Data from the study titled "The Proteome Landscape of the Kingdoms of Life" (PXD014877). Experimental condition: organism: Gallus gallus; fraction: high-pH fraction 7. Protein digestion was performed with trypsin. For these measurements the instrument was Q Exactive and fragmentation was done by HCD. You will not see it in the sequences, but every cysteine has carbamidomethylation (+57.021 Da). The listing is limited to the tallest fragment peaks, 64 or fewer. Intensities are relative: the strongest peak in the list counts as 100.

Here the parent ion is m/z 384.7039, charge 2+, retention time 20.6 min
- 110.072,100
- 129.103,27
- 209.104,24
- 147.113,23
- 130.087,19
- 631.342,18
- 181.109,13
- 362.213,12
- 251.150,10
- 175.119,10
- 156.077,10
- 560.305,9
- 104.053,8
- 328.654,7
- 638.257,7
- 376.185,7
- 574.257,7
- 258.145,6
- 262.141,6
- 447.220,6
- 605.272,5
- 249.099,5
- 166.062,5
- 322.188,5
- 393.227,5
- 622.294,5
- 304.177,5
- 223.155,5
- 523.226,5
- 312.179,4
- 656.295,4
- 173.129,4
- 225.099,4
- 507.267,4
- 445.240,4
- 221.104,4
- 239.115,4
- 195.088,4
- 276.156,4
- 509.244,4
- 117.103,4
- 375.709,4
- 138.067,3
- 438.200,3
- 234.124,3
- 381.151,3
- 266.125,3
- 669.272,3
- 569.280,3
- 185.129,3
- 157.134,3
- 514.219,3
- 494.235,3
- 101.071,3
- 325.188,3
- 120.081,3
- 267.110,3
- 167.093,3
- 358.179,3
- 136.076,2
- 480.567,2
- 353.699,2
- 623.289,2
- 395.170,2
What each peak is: 110.072 is immonium H | 129.103 is y1-H2O | 130.087 is y1-NH3 | 147.113 is y1 | 157.134 is int. AL-CO | 181.109 is a2 | 185.129 is int. AL | 209.104 is b2 | 262.141 is y2 | 304.177 is b3-H2O | 322.188 is b3 | 376.185 is y3 | 393.227 is b4 | 447.220 is y4 | 507.267 is b5 | 560.305 is y5 | 605.272 is b6-NH3 | 622.294 is b6 | 631.342 is y6
Best match: HALANDK (prob. 0.50); or HAIANDK (prob. 0.50)